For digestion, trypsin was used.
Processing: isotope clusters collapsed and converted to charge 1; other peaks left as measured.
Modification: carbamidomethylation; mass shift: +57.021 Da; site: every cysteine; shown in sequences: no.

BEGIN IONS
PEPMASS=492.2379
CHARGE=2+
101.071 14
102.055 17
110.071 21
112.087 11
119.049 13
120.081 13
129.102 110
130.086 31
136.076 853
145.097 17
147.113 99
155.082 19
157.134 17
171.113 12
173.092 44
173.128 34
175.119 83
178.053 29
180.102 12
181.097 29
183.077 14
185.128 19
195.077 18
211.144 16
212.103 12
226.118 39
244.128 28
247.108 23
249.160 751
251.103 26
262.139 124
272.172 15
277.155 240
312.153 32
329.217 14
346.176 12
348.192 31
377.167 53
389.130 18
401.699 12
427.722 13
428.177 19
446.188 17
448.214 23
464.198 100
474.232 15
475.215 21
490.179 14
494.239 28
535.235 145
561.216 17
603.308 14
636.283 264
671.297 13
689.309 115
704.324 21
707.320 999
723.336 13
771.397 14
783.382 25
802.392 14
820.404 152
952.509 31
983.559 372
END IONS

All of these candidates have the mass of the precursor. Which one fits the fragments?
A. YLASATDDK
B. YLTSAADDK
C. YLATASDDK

C
The matched b and y ions number 8 for A, 6 for B and 10 for C.

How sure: confident, 99%
Fragment matches:
- 147.113: y1
- 262.139: y2
- 377.167: y3
- 464.198: y4
- 535.235: y5
- 636.283: y6
- 707.320: y7
- 820.404: y8
- 277.155: b2
- 348.192: b3
- 129.102: y1-H2O
- 130.086: y1-NH3
- 244.128: y2-H2O
- 446.188: y4-H2O
- 689.309: y7-H2O
- 802.392: y8-H2O
- 401.699: y8-H2O++
- 704.324: b7-H2O
- 249.160: a2
- 145.097: internal AT-CO
- 155.082: internal AT-H2O
- 157.134: internal LA-CO
- 173.092: internal AT
- 185.128: internal LA
- 389.130: internal ASDD
- 136.076: Y immonium